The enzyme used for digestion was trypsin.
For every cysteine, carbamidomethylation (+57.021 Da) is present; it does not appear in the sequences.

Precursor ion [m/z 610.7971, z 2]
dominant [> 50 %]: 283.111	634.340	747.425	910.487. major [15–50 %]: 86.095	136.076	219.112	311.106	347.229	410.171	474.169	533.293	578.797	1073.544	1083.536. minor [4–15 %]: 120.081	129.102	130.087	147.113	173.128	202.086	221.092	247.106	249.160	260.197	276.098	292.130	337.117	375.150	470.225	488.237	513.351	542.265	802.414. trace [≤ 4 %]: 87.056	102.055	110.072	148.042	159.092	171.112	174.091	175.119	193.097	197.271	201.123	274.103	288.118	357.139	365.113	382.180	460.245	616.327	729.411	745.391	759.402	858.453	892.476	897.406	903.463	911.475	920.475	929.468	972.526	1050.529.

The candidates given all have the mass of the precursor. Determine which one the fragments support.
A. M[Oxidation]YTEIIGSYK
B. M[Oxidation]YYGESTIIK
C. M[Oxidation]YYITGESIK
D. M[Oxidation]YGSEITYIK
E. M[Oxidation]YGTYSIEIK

The peptide is M[Oxidation]YYITGESIK (C). A count of matched b and y ions gives 4 for A, 7 for B, 10 for C, 5 for D and 5 for E.

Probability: 99%
Assignments:
86.095	Imm-L/I
102.055	Imm-E
129.102	y1-H2O
130.087	y1-NH3
136.076	Imm-Y
147.113	y1
173.128	internal-SI-CO
201.123	internal-SI
247.106	b2-CH4SO
260.197	y2
274.103	internal-GES
283.111	a2
288.118	internal-TGE
311.106	b2
347.229	y3
375.150	internal-TGES
410.171	b3-CH4SO
474.169	b3
533.293	y5
578.797	precursor-CH4SO^2+
616.327	y6-H2O
634.340	y6
729.411	y7-H2O
747.425	y7
892.476	y8-H2O
910.487	y8
1073.544	y9